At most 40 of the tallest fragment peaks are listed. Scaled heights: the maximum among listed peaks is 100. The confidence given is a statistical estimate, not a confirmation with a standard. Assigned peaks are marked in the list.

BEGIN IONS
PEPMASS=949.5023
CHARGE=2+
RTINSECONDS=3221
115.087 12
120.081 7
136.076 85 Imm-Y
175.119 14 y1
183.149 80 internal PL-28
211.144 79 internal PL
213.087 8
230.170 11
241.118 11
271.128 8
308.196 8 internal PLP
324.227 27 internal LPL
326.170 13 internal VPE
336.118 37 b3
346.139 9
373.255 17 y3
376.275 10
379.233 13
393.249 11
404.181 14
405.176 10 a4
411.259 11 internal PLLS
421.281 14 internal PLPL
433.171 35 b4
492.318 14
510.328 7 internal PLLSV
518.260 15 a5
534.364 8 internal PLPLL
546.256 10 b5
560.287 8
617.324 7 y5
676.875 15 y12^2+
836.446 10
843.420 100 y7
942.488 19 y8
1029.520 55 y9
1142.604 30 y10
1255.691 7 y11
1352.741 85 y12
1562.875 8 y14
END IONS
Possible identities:
1. DGYPLPLLSVPEEDVVR | 99%
Modified residues: none | Formula: C86H136N20O28 | Theoretical neutral mass: 1896.9833 Da | Precursor error: +3.6 ppm | Share of listed intensity explained: 85% | Bonds covered: 11 of 16 | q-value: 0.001 | Species: Oceanidesulfovibrio marinus | Order not fixed by the main ion series: D1-Y3, P11-E12, E13-D14

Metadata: The sample material stems from Oceanidesulfovibrio marinus. Sample details: run type: fraction series; strain: CS1; material: cells. Digest: trypsin. Setup: Q Exactive Plus, HCD.